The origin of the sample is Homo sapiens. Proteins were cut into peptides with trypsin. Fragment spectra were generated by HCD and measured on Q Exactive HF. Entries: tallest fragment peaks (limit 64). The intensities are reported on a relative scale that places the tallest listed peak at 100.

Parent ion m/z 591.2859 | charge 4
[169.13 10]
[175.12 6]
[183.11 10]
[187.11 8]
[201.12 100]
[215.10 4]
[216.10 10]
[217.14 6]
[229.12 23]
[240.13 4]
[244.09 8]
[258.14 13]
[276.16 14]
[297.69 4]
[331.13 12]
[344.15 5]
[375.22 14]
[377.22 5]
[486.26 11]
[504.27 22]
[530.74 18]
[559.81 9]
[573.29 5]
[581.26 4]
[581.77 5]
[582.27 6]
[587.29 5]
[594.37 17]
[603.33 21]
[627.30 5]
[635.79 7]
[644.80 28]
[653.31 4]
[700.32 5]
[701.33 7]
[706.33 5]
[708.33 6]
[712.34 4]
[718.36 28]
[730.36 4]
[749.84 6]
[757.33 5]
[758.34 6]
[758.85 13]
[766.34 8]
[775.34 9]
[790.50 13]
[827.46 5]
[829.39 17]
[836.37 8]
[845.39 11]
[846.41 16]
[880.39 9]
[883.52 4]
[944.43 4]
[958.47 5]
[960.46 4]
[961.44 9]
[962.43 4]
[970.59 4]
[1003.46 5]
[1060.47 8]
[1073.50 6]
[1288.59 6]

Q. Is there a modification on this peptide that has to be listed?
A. No, none.

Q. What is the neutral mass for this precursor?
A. Neutral mass = 4 × (m/z − 1.00728) = 2361.114 Da.

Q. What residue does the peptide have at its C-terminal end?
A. It is lysine (K).

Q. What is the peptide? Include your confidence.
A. DLSQDIHGHLGDIDQDVEVEK [0.98]

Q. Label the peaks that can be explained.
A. 276.16 = y2+, 375.22 = y3+, 504.27 = y4+, 603.33 = y5+, 718.36 = y6+, 846.41 = y7+, 961.44 = y8+, 229.12 = b2+, 1003.46 = b9+, 587.29 = b11++, 1288.59 = b12+, 644.80 = b12++, 701.33 = b13++, 758.85 = b14++, 880.39 = b16++, 258.14 = y2-H2O+, 486.26 = y4-H2O+, 829.39 = y7-NH3+, 944.43 = y8-NH3+, 635.79 = b12-H2O++, 749.84 = b14-H2O++, 201.12 = a2+, 187.11 = int. DV-CO, 215.10 = int. DV, 216.10 = int. SQ, 244.09 = int. QD, 331.13 = int. SQD, 344.15 = int. DID

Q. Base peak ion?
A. At m/z 201.12: a2+, corresponding to the first 2 residues (DL), charge 1+, minus CO.

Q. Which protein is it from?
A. Fanconi anemia group I protein (FANCI, Q9NVI1), residues 1048 to 1068.